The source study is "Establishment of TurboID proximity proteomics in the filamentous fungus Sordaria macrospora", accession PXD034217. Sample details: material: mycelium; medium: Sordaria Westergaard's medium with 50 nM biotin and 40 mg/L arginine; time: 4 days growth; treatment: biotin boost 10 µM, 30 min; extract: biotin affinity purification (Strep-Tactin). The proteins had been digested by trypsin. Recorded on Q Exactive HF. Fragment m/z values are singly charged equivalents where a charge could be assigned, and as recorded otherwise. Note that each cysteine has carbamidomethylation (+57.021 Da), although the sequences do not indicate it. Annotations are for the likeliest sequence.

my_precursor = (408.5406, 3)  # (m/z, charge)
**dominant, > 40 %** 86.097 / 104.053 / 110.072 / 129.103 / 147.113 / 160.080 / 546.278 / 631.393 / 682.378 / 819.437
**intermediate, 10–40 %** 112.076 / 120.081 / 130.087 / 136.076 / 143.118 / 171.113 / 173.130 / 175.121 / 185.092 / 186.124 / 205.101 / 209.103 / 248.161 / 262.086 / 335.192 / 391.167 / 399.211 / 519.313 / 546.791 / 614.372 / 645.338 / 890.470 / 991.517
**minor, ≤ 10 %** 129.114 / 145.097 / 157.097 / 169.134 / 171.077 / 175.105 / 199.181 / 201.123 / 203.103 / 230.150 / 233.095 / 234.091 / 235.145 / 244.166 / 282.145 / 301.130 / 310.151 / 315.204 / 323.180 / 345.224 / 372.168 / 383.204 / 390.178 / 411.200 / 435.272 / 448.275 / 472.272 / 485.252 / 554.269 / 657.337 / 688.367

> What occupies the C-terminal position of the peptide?
Lysine [K].

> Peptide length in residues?
Length: 11 residues.

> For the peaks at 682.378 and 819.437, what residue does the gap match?
A gap of 137.059 fits histidine (H), residue mass 137.059.

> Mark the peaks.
{"147.11": "y1 +K", "248.16": "y2 +T", "335.19": "y3 +S", "448.28": "y4 +I", "519.31": "y5 +A", "682.38": "y6 +Y", "819.44": "y7 +H", "890.47": "y8 +A", "991.52": "y9 +T", "546.79": "y10^2+ +T", "233.10": "b2 +MT", "129.10": "y1-H2O", "130.09": "y1-NH3", "230.15": "y2-H2O", "205.10": "a2", "173.13": "internal IS-CO", "185.09": "internal TT-H2O", "201.12": "internal IS", "203.10": "internal TT", "209.10": "internal AH", "301.13": "internal HY", "310.15": "internal TAH", "372.17": "internal AHY", "411.20": "internal TTAH", "485.25": "internal HYAI", "86.10": "Imm-L/I", "104.05": "Imm-M", "110.07": "Imm-H", "136.08": "Imm-Y"}

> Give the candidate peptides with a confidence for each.
MTTAHYAISTK (confident, 99%)

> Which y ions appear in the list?
y1, y2, y3, y4, y5, y6, y7, y8, y9 and y10.

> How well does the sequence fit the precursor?
The expected m/z is 408.5411, making the error -1.3 ppm.

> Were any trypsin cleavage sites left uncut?
Count: 0.